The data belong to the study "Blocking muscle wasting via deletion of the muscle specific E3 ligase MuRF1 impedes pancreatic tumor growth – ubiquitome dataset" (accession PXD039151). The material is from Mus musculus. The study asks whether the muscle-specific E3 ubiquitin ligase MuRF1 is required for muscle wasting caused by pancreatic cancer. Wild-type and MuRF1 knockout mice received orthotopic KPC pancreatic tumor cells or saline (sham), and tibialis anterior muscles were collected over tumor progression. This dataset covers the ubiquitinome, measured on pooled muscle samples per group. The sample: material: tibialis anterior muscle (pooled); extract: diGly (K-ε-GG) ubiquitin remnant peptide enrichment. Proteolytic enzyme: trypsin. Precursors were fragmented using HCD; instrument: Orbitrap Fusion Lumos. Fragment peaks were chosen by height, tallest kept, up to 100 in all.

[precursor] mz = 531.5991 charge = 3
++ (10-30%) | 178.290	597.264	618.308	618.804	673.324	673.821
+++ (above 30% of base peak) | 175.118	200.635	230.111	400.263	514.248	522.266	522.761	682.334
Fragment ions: 175.118: y1; 200.635: y3++; 230.111: b2; 400.263: y3; 597.264: b9++; 618.308: y9++; 618.804: y9++ iso1; 673.324: y10-H2O++; 673.821: y10-NH3++; 682.334: y10++
First choice: TQQHYYEKDPKR, 90%
Mods: none
Formula: C70H105N21O22
Monoisotopic mass: 1591.7743 Da
Cleavages seen: 4 of 11
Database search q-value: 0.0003
Residues the ladder does not order: T1-Q2, H4-D9, P10-K11